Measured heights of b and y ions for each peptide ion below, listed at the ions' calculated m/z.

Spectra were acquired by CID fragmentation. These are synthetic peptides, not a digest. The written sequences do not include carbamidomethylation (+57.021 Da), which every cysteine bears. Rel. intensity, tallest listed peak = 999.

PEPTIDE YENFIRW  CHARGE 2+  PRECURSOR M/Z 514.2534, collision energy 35
205.097 = 120 (y1)
293.113 = 490 (b2)
361.198 = 290 (y2)
368.200 = 10 (y5^2+)
407.156 = 110 (b3)
412.208 = 70 (b6^2+)
474.282 = 280 (y3)
554.225 = 120 (b4)
621.351 = 200 (y4)
667.309 = 90 (b5)
735.394 = 999 (y5)
823.410 = 330 (b6)
864.436 = 60 (y6)

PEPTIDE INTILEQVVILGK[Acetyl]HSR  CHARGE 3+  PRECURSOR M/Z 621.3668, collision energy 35
228.134 = 110 (b2)
329.182 = 50 (b3)
370.214 = 20 (y6^2+)
399.210 = 10 (y3)
426.756 = 10 (y7^2+)
442.266 = 30 (b4)
476.290 = 20 (y8^2+)
525.825 = 20 (y9^2+)
555.350 = 30 (b5)
589.854 = 40 (y10^2+)
626.337 = 40 (y5)
654.375 = 100 (y11^2+)
710.917 = 779 (y12^2+)
739.421 = 20 (y6)
767.459 = 340 (y13^2+)
800.975 = 10 (b14^2+)
812.451 = 10 (b7)
817.983 = 999 (y14^2+)
852.505 = 20 (y7)
875.005 = 280 (y15^2+)

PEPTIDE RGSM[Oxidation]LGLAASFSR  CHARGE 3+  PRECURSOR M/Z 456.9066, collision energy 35
175.119 = 50 (y1)
262.151 = 90 (y2)
281.144 = 10 (b5^2+)
284.148 = 60 (y5^2+)
309.655 = 160 (b6^2+)
319.666 = 100 (y6^2+)
366.197 = 400 (b7^2+)
376.208 = 60 (y7^2+)
401.716 = 999 (b8^2+)
404.719 = 40 (y8^2+)
409.219 = 380 (y3)
437.234 = 849 (b9^2+)
448.197 = 200 (b4)
480.750 = 450 (b10^2+)
496.251 = 519 (y4)
534.779 = 20 (y10^2+)
554.284 = 150 (b11^2+)
561.281 = 30 (b5)
567.289 = 529 (y5)
578.295 = 20 (y11^2+)
597.800 = 100 (b12^2+)
606.806 = 10 (y12^2+)
618.303 = 180 (b6)
638.326 = 240 (y6)
731.387 = 180 (b7)
751.410 = 40 (y7)
802.424 = 60 (b8)
808.431 = 10 (y8)
873.461 = 10 (b9)

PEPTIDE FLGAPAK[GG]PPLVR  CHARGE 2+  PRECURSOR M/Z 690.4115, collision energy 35
261.160 = 50 (b2)
318.181 = 120 (b3)
389.218 = 100 (b4)
412.261 = 40 (y6^2+)
447.780 = 10 (y7^2+)
484.324 = 20 (y4)
486.271 = 20 (b5)
496.306 = 999 (y8^2+)
531.825 = 90 (y9^2+)
557.308 = 80 (b6)
560.335 = 120 (y10^2+)
581.377 = 629 (y5)
603.356 = 10 (b11^2+)
616.877 = 40 (y11^2+)
799.446 = 300 (b7)
823.515 = 70 (y6)
894.552 = 40 (y7)
896.499 = 10 (b8)
991.605 = 659 (y8)
993.552 = 10 (b9)
1119.663 = 50 (y10)
1205.704 = 20 (b11)
1232.747 = 10 (y11)

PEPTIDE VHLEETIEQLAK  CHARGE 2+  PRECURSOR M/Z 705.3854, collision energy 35
218.150 = 20 (y2)
237.135 = 370 (b2)
331.234 = 30 (y3)
350.219 = 280 (b3)
351.213 = 60 (y6^2+)
459.293 = 90 (y4)
479.261 = 100 (b4)
540.272 = 20 (b9^2+)
588.335 = 120 (y5)
596.814 = 10 (b10^2+)
608.304 = 110 (b5)
655.851 = 330 (y11^2+)
709.352 = 10 (b6)
802.467 = 180 (y7)
822.436 = 70 (b7)
931.509 = 230 (y8)
951.478 = 90 (b8)
1060.552 = 509 (y9)
1079.537 = 70 (b9)
1173.636 = 999 (y10)
1192.621 = 70 (b10)
1263.658 = 80 (b11)